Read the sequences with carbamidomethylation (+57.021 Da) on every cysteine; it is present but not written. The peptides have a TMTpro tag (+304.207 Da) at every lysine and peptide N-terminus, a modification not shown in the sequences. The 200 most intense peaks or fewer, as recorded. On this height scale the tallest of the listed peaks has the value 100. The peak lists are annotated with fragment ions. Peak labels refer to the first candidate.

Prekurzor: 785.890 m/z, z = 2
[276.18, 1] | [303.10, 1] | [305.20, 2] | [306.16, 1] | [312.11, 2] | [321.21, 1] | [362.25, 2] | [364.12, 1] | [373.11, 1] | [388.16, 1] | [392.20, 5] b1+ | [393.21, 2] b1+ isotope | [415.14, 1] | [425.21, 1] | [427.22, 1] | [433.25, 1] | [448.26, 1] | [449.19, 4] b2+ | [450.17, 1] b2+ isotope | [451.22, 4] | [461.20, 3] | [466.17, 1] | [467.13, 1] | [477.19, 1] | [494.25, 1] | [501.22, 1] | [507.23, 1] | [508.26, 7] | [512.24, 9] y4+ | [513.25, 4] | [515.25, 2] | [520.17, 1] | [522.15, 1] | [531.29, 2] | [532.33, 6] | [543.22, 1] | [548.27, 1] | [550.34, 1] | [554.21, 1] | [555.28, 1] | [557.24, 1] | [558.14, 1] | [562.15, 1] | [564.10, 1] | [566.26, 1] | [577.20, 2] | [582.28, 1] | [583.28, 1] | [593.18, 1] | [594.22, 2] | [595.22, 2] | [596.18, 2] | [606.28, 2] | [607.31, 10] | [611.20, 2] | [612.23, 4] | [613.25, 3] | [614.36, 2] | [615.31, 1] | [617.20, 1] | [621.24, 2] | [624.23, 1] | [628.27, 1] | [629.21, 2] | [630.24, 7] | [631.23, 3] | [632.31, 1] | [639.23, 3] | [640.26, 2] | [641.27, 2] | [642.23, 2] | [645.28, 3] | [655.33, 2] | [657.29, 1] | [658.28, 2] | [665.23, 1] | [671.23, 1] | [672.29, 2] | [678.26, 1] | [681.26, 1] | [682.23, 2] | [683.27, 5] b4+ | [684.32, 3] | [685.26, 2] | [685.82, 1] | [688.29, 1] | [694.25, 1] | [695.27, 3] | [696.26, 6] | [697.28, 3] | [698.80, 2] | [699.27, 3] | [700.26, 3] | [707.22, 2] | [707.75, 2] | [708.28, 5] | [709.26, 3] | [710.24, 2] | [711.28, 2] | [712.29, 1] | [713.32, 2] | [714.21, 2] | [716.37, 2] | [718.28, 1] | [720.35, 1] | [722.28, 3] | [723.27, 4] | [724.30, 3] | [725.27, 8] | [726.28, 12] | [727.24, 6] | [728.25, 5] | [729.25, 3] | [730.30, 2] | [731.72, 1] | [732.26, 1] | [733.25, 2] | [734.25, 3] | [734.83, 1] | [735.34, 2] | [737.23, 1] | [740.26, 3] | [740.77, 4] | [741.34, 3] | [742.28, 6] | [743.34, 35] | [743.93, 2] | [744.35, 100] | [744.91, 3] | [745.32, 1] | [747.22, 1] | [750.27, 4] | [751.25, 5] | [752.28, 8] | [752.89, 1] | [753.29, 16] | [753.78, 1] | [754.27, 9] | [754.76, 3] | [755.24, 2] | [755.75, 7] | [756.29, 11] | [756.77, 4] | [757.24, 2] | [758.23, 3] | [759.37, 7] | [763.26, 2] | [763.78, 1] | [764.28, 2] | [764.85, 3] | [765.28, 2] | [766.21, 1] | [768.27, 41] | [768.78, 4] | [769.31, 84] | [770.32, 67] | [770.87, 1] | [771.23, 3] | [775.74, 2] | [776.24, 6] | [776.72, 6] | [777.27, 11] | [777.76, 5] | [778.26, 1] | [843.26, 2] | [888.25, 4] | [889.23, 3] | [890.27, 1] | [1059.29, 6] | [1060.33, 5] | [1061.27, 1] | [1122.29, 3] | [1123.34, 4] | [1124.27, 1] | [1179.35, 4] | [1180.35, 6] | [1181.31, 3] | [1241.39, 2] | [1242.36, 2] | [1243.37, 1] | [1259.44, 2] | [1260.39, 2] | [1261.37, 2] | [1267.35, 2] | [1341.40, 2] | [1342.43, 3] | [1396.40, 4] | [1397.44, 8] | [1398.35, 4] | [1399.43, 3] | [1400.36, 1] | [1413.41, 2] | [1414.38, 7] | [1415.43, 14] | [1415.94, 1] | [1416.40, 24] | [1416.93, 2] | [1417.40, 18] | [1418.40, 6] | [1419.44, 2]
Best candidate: SGPHCSESIHR (prob. 0.90)
Theoretical neutral mass: 1569.7643 Da
Matched intensity: 3%
Bonds covered: 4 of 10
From protein: Lysosomal Pro-X carboxypeptidase (PRCP, P42785)
Position in protein: 229-239
Organism: Homo sapiens
Observed mass: 1569.765 Da

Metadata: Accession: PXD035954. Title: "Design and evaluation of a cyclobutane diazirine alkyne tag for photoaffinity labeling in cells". The sample material stems from Homo sapiens. This study develops PALBOX, a cyclobutane diazirine alkyne photoaffinity tag with reduced pH-dependent labeling, and tests it on small molecule probes in human cells. Mass spectrometry was used to identify labeled proteins and to map probe binding sites, for example on cereblon. enzyme=trypsin. Recorded with CID fragmentation (instrument: Orbitrap Fusion Lumos). Fragments were measured at unit resolution, so match them within 0.5 m/z.